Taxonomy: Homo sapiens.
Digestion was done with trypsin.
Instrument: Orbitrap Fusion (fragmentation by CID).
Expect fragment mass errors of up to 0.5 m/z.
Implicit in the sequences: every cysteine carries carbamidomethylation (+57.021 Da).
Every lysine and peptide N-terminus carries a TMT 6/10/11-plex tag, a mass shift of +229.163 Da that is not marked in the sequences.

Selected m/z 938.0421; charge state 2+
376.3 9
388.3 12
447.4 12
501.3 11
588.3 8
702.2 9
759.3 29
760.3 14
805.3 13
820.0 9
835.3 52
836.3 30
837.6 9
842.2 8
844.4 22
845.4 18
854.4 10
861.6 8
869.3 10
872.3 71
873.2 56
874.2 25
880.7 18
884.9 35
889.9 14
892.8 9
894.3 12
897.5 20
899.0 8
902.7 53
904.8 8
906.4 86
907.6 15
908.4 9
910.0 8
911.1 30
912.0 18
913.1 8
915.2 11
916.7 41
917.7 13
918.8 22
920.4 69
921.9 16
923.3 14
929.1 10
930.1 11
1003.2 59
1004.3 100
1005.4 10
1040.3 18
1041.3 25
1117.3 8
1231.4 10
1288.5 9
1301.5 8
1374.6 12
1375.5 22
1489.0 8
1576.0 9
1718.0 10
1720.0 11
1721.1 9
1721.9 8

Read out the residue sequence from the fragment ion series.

Precursor record: m/z 938.0421 | charge 2+ | neutral mass 1874.070 Da.

For the y series, read from the C-terminus and start from water plus a proton (19.018):
y1 376.3: +357.3 = K(+229.16)
y ion 835.3: +459.0 = a gap that this step does not resolve
y ion 906.4: +71.1 = A
y ion 1003.2: +96.8 = P
y ion 1374.6: +371.4 = a gap that this step does not resolve
From the last y ion to the whole peptide (MH+): 500.5 = a gap, perhaps D + R, after taking off the terminal +229.16

b ions in order from the N-terminus, measured from a proton (1.007):
b2 388.3: +387.3 = a gap, perhaps A + S, or G + T, after taking off the terminal +229.16
b3 501.3: +113.0 = L/I
b4 588.3: +87.0 = S
b ion 702.2: +113.9 = maybe N, or G + G
b ion 759.3: +57.1 = G
b ion 872.3: +113.0 = L/I
b ion 1040.3: +168.0 = a gap, perhaps A + P

These steps get as far as [387.3 Da]LS[113.9 Da]GLPA[459.0 Da]K, leaving the gaps open. L stands for leucine or isoleucine, which have the same mass.

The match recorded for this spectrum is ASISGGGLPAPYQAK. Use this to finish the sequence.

(tmt)-AS weighs 387.232, for the gap of 387.3.
GG weighs 114.043, for the gap of 113.9.
PYQA weighs 459.212, for the gap of 459.0.
Peptide mass: 1874.067 Da (calculated).

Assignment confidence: 0.99
Fragment assignments: y1 (376.3), b2 (388.3), b3 (501.3), b4 (588.3), b6 (702.2), b7 (759.3), b7+i (760.3), y5 (835.3), y5+i (836.3), a8 (844.4), b8-H2O (854.4), b8 (872.3), y6 (906.4), parent-H2O(2+) (929.1), y7 (1003.2), b10 (1040.3), y12 (1374.6)